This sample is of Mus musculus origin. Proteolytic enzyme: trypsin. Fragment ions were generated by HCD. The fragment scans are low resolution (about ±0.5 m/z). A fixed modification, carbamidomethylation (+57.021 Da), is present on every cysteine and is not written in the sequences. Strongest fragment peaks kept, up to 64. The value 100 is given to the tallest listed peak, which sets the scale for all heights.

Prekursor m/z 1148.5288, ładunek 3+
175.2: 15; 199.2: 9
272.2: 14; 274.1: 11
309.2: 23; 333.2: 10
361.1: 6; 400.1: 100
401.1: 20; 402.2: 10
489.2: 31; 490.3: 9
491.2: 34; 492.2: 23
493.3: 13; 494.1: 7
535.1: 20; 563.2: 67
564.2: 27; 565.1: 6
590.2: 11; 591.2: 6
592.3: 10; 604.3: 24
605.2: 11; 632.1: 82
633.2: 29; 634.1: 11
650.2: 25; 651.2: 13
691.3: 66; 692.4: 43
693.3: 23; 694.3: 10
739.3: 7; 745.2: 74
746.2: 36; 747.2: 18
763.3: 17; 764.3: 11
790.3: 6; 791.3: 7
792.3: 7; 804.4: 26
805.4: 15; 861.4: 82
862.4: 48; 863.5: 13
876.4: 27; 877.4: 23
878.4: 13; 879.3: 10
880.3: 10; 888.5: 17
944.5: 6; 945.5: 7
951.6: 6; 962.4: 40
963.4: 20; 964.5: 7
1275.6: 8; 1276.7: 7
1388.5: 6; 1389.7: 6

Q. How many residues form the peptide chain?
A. Residues: 29.

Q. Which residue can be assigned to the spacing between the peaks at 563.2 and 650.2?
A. The gap amounts to 87.0; the matching residue is serine (S) at residue mass 87.0.

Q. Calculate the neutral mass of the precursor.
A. From (m/z − 1.00728) × 3 we get 3442.565 Da.

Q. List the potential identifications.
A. {"[Gln->pyro-Glu]-QCQYSIIYDEYM[Oxidation]M[Oxidation]DTVISLLTGLSDSQVR": "99%"}

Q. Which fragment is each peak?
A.
  175.2 y1
  272.2 b2
  274.1 y2
  400.1 b3
  401.1 b3 iso1
  402.2 y3
  489.2 y4
  490.3 y4 iso1
  535.1 a4
  563.2 b4
  564.2 b4 iso1
  604.3 y5
  605.2 y5 iso1
  632.1 b5-18
  650.2 b5
  651.2 b5 iso1
  691.3 y6
  745.2 b6-18
  746.2 b6-18 iso1
  763.3 b6
  764.3 b6 iso1
  804.4 y7
  805.4 y7 iso1
  861.4 y8
  862.4 y8 iso1
  876.4 b7
  944.5 y9-18
  945.5 y9-17
  962.4 y9
  963.4 y9 iso1
  1275.6 y12
  1276.7 y12 iso1

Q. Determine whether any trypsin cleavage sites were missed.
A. No missed cleavages.

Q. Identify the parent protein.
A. Cohesin subunit SA-1 (Stag1, Q9D3E6), residues 188 to 216; it is shared, with other genes numbering 1.

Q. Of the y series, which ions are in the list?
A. y1, y2, y3, y4, y5, y6, y7, y8, y9 and y12.